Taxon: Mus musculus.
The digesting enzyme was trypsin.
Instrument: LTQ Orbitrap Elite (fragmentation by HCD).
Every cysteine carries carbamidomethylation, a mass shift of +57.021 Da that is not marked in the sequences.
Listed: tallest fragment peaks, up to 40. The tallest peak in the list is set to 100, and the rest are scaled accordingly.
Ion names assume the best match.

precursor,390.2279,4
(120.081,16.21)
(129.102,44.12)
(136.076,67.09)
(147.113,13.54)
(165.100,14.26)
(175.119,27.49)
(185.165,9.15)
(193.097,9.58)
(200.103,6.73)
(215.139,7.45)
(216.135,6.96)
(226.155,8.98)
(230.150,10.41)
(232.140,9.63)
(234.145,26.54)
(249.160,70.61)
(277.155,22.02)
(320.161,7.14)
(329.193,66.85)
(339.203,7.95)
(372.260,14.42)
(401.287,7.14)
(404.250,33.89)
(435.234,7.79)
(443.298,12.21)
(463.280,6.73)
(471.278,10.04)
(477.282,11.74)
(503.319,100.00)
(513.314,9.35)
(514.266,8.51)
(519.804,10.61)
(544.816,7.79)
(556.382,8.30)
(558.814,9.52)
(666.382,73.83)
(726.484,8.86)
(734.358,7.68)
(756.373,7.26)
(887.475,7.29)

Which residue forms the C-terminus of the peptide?
R, arginine.

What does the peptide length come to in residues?
The peptide has 13 residues.

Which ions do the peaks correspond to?
175.119 y1 +R
232.140 y2 +G
329.193 y3 +P
165.100 y3^2+
230.150 b2 +TK
477.282 b8^2+
558.814 b9^2+ +Y
120.081 imm. F
136.076 imm. Y

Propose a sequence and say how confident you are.
* TKTKPHLFYIPGR (confidence 99%)
Another precursor seems to contribute: AQLEGIIAPKK (3+, m/z 389.91): y1 147.113, b2 200.103, y3 372.260, y4 443.298, y5 556.382, y7 726.484